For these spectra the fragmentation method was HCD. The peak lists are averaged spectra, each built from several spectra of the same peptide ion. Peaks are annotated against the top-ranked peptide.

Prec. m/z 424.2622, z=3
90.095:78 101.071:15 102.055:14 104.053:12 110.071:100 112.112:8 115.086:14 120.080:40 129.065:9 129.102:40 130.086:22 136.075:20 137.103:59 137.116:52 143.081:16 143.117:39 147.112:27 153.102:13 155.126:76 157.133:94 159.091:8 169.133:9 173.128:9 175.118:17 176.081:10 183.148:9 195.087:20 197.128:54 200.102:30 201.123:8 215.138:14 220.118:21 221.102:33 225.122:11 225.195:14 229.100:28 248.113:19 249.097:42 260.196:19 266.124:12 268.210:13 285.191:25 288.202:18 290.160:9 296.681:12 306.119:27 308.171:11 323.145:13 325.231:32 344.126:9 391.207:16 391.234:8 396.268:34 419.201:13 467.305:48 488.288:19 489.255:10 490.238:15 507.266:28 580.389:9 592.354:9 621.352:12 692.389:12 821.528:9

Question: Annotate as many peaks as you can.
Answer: {"immonium Q": 101.071, "immonium H": 110.071, "y1-H2O": 137.116, "y1": 155.126, "a2": 157.133, "int. AAG": 200.102, "y2": 268.210, "a3": 285.191, "int. HGL": 308.171, "int. QHG": 323.145, "y3": 325.231, "y4": 396.268, "y5": 467.305, "b5-H2O": 489.255, "b5-NH3": 490.238, "b5": 507.266, "y6": 580.389, "y9": 821.528}

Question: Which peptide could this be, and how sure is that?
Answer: AIQHGLAIAAGIK(+8.01)
Confidence: secure, 99%

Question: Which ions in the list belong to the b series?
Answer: b5.